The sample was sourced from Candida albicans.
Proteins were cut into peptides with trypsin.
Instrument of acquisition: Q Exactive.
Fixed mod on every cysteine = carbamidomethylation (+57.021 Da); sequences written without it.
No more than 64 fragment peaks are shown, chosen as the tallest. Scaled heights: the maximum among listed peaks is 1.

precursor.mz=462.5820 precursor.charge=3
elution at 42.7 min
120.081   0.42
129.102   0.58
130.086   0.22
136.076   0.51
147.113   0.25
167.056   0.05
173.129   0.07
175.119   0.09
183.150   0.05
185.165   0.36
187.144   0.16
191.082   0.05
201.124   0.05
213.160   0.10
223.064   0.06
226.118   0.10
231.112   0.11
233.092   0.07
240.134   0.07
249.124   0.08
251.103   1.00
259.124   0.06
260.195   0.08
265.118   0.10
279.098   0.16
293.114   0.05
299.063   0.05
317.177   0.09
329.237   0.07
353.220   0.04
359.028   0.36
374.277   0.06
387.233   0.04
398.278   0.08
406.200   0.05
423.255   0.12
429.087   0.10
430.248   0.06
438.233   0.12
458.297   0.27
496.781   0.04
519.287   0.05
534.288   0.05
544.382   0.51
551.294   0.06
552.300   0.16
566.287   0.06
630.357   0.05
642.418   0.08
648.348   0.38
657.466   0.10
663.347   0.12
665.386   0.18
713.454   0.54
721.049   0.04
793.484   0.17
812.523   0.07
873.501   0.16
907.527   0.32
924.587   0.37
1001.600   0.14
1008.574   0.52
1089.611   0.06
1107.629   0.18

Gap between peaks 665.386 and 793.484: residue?
Gap: 128.098 | Match: lysine (K) | Residue mass: 128.095

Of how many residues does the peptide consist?
It has 11 residues.

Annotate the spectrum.
147.11,y1 +K
260.20,y2 +L
423.26,y3 +Y
552.30,y4 +E
665.39,y5 +I
793.48,y6 +K
907.53,y7 +N
1008.57,y8 +T
1107.63,y9 +V
279.10,b2 +DY
129.10,y1-H2O
130.09,y1-NH3
534.29,y4-H2O
648.35,y5-NH3
1089.61,y9-H2O
251.10,a2
173.13,int. VT-CO
201.12,int. VT
265.12,int. EY-CO
293.11,int. EY
406.20,int. IEY
136.08,immonium Y

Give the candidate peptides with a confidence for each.
DYVTNKIEYLK
How sure: high, 99%